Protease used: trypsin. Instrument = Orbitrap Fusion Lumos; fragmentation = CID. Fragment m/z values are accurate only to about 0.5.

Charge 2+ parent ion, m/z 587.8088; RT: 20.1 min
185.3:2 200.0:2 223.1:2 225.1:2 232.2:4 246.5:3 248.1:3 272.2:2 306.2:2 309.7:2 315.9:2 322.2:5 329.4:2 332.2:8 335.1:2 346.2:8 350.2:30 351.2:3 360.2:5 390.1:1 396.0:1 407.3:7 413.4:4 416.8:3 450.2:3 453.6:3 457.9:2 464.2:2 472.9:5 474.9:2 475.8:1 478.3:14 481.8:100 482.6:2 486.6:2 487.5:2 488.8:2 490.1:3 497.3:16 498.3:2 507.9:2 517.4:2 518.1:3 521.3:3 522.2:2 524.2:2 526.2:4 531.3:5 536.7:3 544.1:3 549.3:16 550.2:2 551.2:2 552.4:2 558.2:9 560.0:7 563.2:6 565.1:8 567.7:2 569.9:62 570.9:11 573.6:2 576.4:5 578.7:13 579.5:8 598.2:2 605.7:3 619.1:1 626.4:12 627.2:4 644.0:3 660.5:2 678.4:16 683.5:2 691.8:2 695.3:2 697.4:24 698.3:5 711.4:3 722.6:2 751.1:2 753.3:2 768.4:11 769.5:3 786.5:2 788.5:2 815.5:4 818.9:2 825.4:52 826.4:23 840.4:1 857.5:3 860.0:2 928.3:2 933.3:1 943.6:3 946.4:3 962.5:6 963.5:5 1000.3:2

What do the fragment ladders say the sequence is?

The uncharged mass of the precursor at m/z 587.8088 (2+) is 1173.603 Da.

y ions in order from the C-terminus, measured from water plus a proton (19.018):
y2 232.2: +213.2 = a gap consistent with G + R, or N + V
y3 360.2: +128.0 = K/Q
y4 497.3: +137.1 = H
y5 626.4: +129.1 = E
y6 697.4: +71.0 = A
y7 768.4: +71.0 = A
y8 825.4: +57.0 = G
y9 962.5: +137.1 = H
Step from the final y ion to the whole peptide (MH+): 212.1 = a gap consistent with D + P, or L/I + V

The b-ion series, read from the N-terminus, with a start of 1.007 (one proton):
b? 350.2: +349.2 = a gap consistent with W + Y
b? 407.3: +57.1 = G
b? 478.3: +71.0 = A
b? 549.3: +71.0 = A
b? 678.4: +129.1 = E
b? 815.5: +137.1 = H
b? 943.6: +128.1 = K/Q
Gap between the last b ion and the whole peptide (MH+, less water): 213.0 = a gap consistent with G + R, or N + V

Result: [gap 212.1]HGAAEH(K/Q)[gap 213.2], incomplete where a mass is shown.

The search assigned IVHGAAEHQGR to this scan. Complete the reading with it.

- IV: calculated 212.152, observed 212.1
- GR: calculated 213.123, observed 213.2
Calculated mass 1173.600 Da; observed 1173.603 Da.

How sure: 0.99
Peak labels: 232.2 y2, 322.2 a3, 332.2 b3-H2O, 350.2 b3, 351.2 b3 iso1, 360.2 y3, 407.3 b4, 478.3 b5, 481.8 y9(2+), 497.3 y4, 498.3 y4 iso1, 521.3 a6, 549.3 b6, 550.2 b6 iso1, 578.7 prec-H2O(2+), 626.4 y5, 627.2 y5 iso1, 678.4 b7, 697.4 y6, 698.3 y6 iso1, 768.4 y7, 769.5 y7 iso1, 815.5 b8, 825.4 y8, 826.4 y8 iso1, 943.6 b9, 962.5 y9